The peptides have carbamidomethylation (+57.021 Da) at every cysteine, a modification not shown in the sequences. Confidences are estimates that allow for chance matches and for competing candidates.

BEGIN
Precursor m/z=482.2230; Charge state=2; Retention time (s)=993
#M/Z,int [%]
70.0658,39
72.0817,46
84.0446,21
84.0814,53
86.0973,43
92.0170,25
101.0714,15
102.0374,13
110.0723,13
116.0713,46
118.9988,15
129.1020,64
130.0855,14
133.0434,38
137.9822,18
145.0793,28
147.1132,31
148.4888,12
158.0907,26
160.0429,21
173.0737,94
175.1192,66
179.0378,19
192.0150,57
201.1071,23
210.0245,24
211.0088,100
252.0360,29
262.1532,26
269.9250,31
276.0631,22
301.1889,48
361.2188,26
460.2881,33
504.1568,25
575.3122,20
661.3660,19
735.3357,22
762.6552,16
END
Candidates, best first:
  MPCDTLAR (prob. 98%)
Bonds covered: 4 of 7
Protein's organism: Mus musculus
Neutral mass: 962.431 Da
Termini: one end was not made by the enzyme
Order taken from the database: M1-P2, T5-A7
Ion assignments: 175.1192 [y1] | 460.2881 [y4] | 575.3122 [y5] | 735.3357 [y6] | 504.1568 [b4] | 158.0907 [y1-NH3] | 201.1071 [a2] | 70.0658 [P immonium] | 86.0973 [L/I immonium] | 133.0434 [C(cam) immonium]

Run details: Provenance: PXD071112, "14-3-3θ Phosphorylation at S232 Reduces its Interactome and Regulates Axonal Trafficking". Biological source: Mus musculus. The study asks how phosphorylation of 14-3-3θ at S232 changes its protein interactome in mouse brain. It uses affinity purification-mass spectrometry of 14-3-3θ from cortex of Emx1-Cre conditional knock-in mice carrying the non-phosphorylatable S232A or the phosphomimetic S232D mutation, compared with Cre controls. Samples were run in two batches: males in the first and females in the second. Digestion of the proteins employed trypsin. Spectra were recorded on LTQ Orbitrap Velos using HCD fragmentation.